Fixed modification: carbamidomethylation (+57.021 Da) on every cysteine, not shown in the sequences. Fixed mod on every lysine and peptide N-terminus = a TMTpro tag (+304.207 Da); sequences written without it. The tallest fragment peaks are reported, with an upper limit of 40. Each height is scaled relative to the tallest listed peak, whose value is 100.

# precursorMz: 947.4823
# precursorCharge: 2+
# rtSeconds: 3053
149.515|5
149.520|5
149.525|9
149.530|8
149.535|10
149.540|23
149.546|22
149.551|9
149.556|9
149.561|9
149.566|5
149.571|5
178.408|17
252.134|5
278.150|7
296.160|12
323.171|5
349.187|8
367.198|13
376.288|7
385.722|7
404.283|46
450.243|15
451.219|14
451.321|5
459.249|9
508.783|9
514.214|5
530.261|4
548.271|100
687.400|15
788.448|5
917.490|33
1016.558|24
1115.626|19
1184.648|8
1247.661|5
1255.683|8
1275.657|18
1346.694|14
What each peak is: 451.22 (y4), 548.27 (y5), 404.28 (b1), 687.40 (b4), 788.45 (b5), 917.49 (b6), 1016.56 (b7), 1115.63 (b8), 1275.66 (b9), 1346.69 (b10), 530.26 (y5-18), 376.29 (a1), 1247.66 (a9), 278.15 (internal PPT-18), 296.16 (internal PPT), 367.20 (internal APPT), 514.21 (internal PADTE)
Proposed peptide: VPADTEVVCAPPTAY 0.99
Modifications: only the fixed ones; Chemical formula: C78[13C]7H133N17[15N]2O27S; Precursor error: -0.7 ppm; Intensity explained: 61%; Bond coverage: 9 of 14; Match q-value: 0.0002; Source protein: Triosephosphate isomerase (TPI1, P60174); Protein's organism: Homo sapiens; Measured neutral mass: 1892.950 Da; Peptide ends: one end was not made by the enzyme; Order taken from the database: P2-D4, P12-Y15

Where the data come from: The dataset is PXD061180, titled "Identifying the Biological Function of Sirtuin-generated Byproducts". Organism of origin: Homo sapiens. Enzyme used for proteolysis: trypsin. How were the spectra acquired? On Orbitrap Fusion Lumos, using HCD.